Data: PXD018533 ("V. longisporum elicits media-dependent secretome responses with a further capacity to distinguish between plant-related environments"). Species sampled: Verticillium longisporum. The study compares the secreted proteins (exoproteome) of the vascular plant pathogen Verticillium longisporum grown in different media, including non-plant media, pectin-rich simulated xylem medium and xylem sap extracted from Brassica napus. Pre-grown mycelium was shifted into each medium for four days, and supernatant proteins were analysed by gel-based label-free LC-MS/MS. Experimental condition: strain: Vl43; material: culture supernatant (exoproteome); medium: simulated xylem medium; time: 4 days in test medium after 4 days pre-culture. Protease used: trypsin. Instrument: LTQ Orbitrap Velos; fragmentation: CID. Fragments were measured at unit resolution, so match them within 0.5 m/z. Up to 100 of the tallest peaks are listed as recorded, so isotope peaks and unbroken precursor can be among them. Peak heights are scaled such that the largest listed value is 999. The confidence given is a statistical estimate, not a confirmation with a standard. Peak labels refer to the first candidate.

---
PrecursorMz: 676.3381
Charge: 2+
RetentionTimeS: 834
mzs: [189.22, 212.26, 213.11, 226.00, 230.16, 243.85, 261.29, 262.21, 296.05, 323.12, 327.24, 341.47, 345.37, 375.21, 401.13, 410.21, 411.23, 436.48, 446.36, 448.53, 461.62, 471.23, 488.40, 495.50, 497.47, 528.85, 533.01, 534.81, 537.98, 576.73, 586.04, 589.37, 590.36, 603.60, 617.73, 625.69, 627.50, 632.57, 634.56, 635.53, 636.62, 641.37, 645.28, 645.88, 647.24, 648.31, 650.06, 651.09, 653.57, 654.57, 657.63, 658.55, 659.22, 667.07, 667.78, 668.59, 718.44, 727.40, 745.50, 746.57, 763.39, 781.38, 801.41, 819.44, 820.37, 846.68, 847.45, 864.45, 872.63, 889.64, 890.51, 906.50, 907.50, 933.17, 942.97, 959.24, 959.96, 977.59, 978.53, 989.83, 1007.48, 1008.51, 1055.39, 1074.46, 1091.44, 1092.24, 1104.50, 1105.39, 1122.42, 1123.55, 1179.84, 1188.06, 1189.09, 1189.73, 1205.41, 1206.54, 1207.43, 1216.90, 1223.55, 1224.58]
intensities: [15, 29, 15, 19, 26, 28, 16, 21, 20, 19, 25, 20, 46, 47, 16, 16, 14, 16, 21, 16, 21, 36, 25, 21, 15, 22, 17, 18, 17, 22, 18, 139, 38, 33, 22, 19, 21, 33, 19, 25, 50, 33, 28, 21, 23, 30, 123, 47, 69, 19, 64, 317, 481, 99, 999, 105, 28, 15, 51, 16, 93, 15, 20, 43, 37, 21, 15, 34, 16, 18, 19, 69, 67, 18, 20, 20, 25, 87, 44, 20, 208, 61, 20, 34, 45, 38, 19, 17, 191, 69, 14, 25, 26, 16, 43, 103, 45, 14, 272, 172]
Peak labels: 212.26 (b2-H2O) | 230.16 (b2) | 327.24 (b3-H2O) | 345.37 (b3) | 375.21 (y3) | 446.36 (b4) | 471.23 (y4-NH3) | 488.40 (y4) | 589.37 (y5) | 590.36 (y5 M+1) | 667.78 (precursor-H2O 2+) | 718.44 (y6) | 745.50 (b7-H2O) | 746.57 (b7-H2O M+1) | 763.39 (b7) | 801.41 (y7-H2O) | 819.44 (y7) | 864.45 (b8) | 906.50 (y8) | 977.59 (b9) | 978.53 (b9 M+1) | 1007.48 (y9) | 1008.51 (y9 M+1) | 1074.46 (b10-NH3) | 1091.44 (b10) | 1122.42 (y10) | 1123.55 (y10 M+1) | 1206.54 (y11-NH3) | 1207.43 (y11-NH3 M+1) | 1223.55 (y11) | 1224.58 (y11 M+1)
Sequence: KTDTSTETLNNK [99%]
Molecular formula: C54H94N16O24
Calculated mass: 1350.6627 Da
Explained intensity: 54%
Measured neutral mass: 1350.662 Da
Residues whose order the peaks leave open: N11-K12